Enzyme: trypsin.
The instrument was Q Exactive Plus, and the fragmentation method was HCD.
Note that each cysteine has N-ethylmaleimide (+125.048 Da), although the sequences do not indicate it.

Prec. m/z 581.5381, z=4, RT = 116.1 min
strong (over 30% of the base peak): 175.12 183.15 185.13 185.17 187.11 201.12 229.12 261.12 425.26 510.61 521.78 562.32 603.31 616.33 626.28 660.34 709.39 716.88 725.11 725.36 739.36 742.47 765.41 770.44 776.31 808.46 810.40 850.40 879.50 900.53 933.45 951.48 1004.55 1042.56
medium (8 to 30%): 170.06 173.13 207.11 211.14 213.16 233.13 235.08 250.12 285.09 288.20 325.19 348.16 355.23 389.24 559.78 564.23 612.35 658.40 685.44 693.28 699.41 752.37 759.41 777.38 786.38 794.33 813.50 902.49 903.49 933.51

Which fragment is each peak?
m/z 175.12: y1 +R
m/z 288.20: y2 +L
m/z 425.26: y3 +H
m/z 562.32: y4 +H
m/z 709.39: y5 +F
m/z 808.46: y6 +V
m/z 879.50: y7 +A
m/z 1042.56: y8 +Y
m/z 521.78: y8^2+
m/z 603.31: y9^2+ +Y
m/z 660.34: y10^2+ +N
m/z 716.88: y11^2+ +L
m/z 765.41: y12^2+ +P
m/z 510.61: y12^3+
m/z 235.08: b2 +M(+15.99)S
m/z 348.16: b3 +L
m/z 564.23: b5 +N(+0.98)T
m/z 693.28: b6 +E
m/z 794.33: b7 +T
m/z 776.31: b7-H2O
m/z 325.19: int(PLN)

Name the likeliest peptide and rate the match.
  M(+15.99)SLN(+0.98)TETPLNYYAVFHHLR (confidence 0.95)

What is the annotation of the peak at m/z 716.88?
m/z 716.88 represents y11^2+, namely the last 11 residues (LNYYAVFHHLR), charge 2+.

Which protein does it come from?
2-hydroxyacyl-CoA lyase (Hacl, Q7K3B7), residues 357 to 375.